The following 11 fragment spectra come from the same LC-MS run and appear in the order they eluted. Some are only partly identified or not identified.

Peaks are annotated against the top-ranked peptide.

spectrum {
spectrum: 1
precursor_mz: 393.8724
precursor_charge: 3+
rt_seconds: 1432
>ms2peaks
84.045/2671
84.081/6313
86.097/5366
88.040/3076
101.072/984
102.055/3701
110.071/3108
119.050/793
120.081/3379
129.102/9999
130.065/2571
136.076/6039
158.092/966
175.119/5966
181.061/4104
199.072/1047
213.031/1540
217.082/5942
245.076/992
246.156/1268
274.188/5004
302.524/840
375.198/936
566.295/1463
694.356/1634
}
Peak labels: 84.045 is immonium E-H2O; 84.081 is immonium K-NH3; 86.097 is immonium L/I; 88.040 is a1; 101.072 is immonium Q; 102.055 is immonium E; 136.076 is immonium Y; 158.092 is y1-NH3; 175.119 is y1; 217.082 is a2; 245.076 is b2; 274.188 is y2; 566.295 is y4; 694.356 is y5
What it could be:
1. DELKQYEVR - strong, 90%
Modifications: none

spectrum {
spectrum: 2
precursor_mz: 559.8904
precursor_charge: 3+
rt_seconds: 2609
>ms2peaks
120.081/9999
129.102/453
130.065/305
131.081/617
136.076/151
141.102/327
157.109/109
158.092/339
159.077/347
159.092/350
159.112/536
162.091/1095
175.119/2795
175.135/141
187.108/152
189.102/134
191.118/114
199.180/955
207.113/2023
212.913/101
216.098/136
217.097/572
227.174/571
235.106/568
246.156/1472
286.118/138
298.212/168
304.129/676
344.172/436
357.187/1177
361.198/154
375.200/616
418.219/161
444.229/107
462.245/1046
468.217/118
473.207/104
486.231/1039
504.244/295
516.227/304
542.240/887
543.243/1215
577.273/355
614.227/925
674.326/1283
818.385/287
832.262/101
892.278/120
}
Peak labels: nothing assigned
What it could be: unidentified

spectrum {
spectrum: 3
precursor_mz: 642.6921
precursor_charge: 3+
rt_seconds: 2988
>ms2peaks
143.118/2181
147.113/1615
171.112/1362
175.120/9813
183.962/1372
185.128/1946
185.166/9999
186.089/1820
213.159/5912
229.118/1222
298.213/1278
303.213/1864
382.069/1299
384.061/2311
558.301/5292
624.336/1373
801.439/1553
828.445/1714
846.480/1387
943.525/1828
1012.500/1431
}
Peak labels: nothing assigned
What it could be: unassigned

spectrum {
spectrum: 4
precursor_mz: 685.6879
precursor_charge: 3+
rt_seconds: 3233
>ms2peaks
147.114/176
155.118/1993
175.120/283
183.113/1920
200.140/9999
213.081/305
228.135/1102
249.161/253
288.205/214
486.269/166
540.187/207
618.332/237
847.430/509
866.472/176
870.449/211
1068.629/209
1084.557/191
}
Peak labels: nothing assigned
What it could be: none found

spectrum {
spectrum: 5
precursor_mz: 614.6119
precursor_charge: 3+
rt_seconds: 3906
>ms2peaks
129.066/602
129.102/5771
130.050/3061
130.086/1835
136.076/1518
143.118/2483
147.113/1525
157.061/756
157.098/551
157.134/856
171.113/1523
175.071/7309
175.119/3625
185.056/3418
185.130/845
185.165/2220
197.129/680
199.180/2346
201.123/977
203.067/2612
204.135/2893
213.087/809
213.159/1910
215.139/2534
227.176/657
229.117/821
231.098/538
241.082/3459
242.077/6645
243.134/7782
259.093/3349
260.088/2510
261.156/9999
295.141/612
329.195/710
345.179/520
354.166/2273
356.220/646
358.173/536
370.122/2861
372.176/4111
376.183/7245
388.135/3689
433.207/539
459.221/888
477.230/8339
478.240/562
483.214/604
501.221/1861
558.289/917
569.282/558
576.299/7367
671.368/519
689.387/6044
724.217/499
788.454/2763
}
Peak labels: nothing assigned
What it could be: no confident match

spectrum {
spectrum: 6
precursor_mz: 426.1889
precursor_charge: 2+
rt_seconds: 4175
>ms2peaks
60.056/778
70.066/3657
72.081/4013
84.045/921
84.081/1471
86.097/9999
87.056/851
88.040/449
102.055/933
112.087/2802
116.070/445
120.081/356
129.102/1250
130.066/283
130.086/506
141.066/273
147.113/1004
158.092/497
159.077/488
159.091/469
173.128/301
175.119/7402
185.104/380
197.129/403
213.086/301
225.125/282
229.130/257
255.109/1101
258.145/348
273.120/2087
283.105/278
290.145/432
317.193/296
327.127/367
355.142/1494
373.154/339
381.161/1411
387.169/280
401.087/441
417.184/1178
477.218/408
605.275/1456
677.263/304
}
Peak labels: nothing assigned
What it could be: unknown

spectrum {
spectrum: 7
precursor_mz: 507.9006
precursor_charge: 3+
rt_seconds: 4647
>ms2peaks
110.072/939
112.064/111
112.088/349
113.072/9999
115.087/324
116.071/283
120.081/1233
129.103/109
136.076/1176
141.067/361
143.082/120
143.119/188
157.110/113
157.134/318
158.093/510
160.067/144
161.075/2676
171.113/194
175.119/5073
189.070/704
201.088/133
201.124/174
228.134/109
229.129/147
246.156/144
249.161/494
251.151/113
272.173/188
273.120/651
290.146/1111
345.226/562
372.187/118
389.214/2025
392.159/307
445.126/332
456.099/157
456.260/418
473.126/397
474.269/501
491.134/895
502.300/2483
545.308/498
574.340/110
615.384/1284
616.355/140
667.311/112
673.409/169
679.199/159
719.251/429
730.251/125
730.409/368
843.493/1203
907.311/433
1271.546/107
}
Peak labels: 110.072 is immonium H; 112.088 is immonium R-NH3; 157.110 is y1-H2O; 158.093 is y1-NH3; 175.119 is y1; 502.300 is y4; 615.384 is y5; 730.409 is y6
What it could be:
1. [Acetyl]-SEHSHDGDLVEVR - weak, 60%

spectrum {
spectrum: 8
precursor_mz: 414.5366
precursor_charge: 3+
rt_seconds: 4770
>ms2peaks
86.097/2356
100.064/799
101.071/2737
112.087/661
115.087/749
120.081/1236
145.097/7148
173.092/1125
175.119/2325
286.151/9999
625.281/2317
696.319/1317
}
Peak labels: 86.097 is immonium L/I; 112.087 is immonium R-NH3; 175.119 is y1; 286.151 is b2
What it could be:
1. REGLDEETHR - very weak, 30%

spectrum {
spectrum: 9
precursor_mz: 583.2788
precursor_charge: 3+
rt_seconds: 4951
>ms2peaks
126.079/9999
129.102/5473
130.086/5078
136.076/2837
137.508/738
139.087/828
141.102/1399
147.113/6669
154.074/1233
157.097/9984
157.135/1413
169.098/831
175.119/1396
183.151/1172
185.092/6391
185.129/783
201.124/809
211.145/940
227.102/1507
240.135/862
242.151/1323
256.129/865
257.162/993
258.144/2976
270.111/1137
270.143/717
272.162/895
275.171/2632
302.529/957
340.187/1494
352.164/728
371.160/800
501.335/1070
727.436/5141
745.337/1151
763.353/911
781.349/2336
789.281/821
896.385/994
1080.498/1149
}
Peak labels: nothing assigned
What it could be: no peptide assigned

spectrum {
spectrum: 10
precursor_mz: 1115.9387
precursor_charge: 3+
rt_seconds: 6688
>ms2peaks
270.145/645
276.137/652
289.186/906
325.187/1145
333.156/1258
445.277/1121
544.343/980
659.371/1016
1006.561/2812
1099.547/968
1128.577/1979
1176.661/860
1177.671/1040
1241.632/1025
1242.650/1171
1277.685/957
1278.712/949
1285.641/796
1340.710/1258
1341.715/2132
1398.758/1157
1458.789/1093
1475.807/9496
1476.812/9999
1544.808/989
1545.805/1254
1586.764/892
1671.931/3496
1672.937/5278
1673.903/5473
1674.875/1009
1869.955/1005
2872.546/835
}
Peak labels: nothing assigned
What it could be: unidentified
A peptide near this m/z would explain some peaks: KLPTAWSSQELVGFQPVPTTGLSFLDVGVAAK, 3+, precursor 1115.27. Ions: 289.186 is y3; 445.277 is y5; 544.343 is y6; 659.371 is y7; 1006.561 is y10; 1176.661 is y12; 1475.807 is y15; 1544.808 is b14; 1671.931 is y17

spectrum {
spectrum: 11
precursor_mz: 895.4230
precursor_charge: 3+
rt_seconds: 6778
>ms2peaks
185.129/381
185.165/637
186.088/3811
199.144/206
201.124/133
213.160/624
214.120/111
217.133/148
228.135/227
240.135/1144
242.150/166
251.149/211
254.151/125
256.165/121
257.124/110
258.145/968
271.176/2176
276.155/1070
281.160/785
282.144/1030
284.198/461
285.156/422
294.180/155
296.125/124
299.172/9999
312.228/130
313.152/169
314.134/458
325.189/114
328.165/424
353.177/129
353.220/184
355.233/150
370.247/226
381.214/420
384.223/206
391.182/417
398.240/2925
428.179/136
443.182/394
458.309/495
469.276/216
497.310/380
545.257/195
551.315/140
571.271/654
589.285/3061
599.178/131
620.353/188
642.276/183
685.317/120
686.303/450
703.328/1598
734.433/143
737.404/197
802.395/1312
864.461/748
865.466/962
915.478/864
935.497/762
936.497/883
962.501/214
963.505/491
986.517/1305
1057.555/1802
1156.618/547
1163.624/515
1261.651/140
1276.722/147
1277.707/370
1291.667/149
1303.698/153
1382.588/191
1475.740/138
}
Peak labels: nothing assigned
What it could be: not identified
A peptide near this m/z would explain some peaks: LHQQLINDPFTVLNLAGAYDVIAR, 3+, precursor 894.49. Ions: 251.149 is b2; 458.309 is y4; 620.353 is b5; 864.461 is y8; 935.497 is y9; 962.501 is b8

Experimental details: The analysed material came from Microbacterium sp. Sample conditions: strain: HG3. Peptides were generated by digestion with trypsin. The instrument was Q Exactive HF.